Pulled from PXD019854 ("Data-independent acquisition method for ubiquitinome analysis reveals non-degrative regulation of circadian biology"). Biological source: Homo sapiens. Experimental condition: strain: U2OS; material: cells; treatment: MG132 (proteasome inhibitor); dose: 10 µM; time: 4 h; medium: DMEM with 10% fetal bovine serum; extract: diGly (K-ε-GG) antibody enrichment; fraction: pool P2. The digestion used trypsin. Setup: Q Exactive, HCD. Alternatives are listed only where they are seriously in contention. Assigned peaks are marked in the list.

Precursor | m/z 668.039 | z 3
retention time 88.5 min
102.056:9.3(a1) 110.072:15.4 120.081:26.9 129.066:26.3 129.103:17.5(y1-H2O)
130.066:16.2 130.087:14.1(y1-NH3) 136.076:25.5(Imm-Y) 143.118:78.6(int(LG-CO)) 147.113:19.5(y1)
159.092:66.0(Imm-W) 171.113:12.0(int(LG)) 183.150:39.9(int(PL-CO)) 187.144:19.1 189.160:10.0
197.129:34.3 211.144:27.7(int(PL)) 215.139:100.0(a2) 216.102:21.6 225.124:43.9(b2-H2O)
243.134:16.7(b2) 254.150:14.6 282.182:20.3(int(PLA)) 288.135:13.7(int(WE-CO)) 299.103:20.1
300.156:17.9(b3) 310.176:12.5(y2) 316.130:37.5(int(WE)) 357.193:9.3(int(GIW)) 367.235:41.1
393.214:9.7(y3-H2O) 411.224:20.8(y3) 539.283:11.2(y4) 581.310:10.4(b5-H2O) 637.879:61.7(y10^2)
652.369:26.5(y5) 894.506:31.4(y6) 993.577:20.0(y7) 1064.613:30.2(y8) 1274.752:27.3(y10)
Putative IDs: {"ELGIWEPLAVK[GG]LQTYK": "high, 99%"}
Calculated monoisotopic mass: 2001.0935 Da; Bonds covered: 11 of 15; Source protein: T-complex protein 1 subunit gamma (CCT3, P49368); Precursor neutral mass: 2001.095 Da; Order not fixed by the main ion series: E1-L2, I4-E6, P7-L8